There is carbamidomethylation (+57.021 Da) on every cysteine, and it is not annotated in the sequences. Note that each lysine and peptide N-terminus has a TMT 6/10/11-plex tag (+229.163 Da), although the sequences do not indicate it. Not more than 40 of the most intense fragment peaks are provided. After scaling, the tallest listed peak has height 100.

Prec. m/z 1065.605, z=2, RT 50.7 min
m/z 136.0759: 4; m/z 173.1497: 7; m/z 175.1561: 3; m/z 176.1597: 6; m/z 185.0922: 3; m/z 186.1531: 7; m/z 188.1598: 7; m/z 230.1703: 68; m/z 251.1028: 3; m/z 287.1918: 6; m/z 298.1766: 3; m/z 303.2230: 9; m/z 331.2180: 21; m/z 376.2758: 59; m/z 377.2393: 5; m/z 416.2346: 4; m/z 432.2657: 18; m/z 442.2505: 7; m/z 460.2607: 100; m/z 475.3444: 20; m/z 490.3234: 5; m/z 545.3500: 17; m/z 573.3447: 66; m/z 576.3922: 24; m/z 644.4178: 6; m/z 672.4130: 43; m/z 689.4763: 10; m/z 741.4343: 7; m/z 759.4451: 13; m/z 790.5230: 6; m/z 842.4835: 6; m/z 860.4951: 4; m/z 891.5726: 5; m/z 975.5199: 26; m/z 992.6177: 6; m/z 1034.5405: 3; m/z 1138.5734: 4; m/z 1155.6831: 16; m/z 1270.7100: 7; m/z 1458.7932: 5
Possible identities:
1. TEIVSTDYTTTLTVK	0.99
Modified residues: only the fixed ones
Explained intensity: 90%
Bonds covered: 14 of 14
Protein: Titin (Ttn, A2ASS6)
Protein positions: 27625-27639
Protein's organism: Mus musculus
Precursor neutral mass: 2129.195 Da
Order taken from the database: none
Assignments: imm Y 136.08; intact tag 230.17; a1 303.22; b1 331.22; y1 376.28; a2 432.27; b2-H2O 442.25; b2 460.26; y2 475.34; a3 545.35; b3 573.34; y3 576.39; a4 644.42; b4 672.41; y4 689.48; b5-H2O 741.43; b5 759.45; y5 790.52; b6-H2O 842.48; b6 860.50; y6 891.57; b7 975.52; y7 992.62; b8 1138.57; y8 1155.68; y9 1270.71; y11 1458.79

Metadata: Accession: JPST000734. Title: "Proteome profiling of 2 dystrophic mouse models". Organism of origin: Mus musculus. Peptides were generated by digestion with trypsin. Mass spectrometer: Q Exactive. Fragmentation method: HCD.